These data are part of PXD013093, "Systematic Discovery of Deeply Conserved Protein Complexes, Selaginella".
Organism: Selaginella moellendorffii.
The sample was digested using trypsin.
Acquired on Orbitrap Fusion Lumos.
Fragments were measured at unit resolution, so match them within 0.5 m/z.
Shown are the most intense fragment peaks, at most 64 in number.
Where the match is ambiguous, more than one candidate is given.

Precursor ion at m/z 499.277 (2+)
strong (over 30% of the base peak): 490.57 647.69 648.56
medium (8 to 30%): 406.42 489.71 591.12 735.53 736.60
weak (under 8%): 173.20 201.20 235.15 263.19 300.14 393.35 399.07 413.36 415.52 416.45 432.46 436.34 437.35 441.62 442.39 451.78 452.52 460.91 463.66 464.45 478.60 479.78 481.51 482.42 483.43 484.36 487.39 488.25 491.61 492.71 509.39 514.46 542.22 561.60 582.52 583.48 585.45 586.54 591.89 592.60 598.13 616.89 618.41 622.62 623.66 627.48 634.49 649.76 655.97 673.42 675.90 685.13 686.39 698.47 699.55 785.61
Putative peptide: YVTFAGIAR
Probability correct: 95%
Share of listed intensity explained: 22%
Bond coverage: 3 of 8
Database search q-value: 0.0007
Neutral mass: 996.539 Da
Stretches of unproven order: Y1-V2, A5-R9
Fragment ions:
487.39 → y5
634.49 → y6 +F
735.53 → y7 +T
263.19 → b2 +YV
235.15 → a2
490.57 → p-H2O++
488.25 → y5 isotope
736.60 → y7 isotope